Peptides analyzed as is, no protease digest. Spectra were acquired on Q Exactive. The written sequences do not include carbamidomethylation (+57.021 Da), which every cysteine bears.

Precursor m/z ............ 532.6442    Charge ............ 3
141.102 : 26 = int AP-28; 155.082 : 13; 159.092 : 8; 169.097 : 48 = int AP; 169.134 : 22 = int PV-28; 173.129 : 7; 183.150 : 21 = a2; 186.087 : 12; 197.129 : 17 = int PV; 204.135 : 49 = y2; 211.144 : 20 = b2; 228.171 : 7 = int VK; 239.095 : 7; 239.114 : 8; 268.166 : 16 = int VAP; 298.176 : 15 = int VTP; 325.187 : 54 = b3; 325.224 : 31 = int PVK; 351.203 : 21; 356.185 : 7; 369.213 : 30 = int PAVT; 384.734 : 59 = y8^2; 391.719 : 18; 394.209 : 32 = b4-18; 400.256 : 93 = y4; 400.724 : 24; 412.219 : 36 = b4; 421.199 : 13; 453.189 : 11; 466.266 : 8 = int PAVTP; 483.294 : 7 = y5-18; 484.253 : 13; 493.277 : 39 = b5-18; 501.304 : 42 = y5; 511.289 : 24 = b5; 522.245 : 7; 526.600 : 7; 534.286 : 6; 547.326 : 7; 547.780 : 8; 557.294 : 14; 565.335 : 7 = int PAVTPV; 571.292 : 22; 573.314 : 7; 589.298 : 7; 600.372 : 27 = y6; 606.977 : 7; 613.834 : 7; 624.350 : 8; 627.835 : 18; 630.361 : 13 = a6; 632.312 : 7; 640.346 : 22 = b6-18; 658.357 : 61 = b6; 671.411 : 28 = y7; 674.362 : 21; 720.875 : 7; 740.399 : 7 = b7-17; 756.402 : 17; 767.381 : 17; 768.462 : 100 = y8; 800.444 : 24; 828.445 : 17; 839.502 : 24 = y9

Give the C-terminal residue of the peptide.
That is glycine (G).

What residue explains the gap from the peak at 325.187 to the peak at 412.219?
The step is 87.032; serine (S) has residue mass 87.032 and matches it.

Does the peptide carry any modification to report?
No, none.

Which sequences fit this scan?
PLNSVFVAPAVTPVKG, 99%

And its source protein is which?
Cyclic GMP-AMP phosphodiesterase SMPDL3A (Smpdl3a, P70158, Mus musculus), residues 306 to 321.

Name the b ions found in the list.
b2, b3, b4, b5 and b6.

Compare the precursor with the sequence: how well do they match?
The error is +1.6 ppm relative to the theoretical m/z of 532.6434.